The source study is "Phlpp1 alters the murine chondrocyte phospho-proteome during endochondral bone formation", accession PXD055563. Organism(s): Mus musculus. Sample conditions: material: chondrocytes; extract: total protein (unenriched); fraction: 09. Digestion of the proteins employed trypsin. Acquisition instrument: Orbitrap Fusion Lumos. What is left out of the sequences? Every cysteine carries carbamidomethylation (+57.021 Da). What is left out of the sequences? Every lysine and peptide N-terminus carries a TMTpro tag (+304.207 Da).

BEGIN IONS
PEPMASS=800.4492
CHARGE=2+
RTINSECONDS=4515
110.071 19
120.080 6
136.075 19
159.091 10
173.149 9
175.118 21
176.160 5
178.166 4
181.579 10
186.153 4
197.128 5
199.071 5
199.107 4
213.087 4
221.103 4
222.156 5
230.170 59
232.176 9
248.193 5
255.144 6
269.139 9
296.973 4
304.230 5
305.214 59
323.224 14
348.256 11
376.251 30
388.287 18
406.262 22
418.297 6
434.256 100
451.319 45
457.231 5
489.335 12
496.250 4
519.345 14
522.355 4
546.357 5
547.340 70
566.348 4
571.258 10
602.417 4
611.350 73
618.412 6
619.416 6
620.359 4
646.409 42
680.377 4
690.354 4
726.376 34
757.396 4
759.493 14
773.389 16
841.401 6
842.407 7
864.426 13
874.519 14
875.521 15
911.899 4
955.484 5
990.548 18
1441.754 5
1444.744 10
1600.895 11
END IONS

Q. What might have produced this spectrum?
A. ELVLDN[+0.9840]CK - secure, 99%

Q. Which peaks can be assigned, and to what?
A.
ion	m/z
y1 +K	451.319
y2 +C	611.350
y3 +N[+0.9840]	726.376
y4 +D	841.401
b1 +E	434.256
b2 +L	547.340
b3 +V	646.409
b4 +L	759.493
b5 +D	874.519
a1	406.262
a2	519.345
a3	618.412
whole tag	305.214
b5 isotope	875.521

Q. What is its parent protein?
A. Acidic leucine-rich nuclear phosphoprotein 32 family member A (Anp32a, O35381), residues 21 to 28; the same sequence is also encoded elsewhere (other genes: 1).

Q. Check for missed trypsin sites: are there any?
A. No.

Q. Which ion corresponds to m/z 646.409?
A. The peak at m/z 646.409 belongs to b3, i.e. the first 3 residues (ELV), charge 1+.

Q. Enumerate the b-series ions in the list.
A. b1, b2, b3, b4 and b5.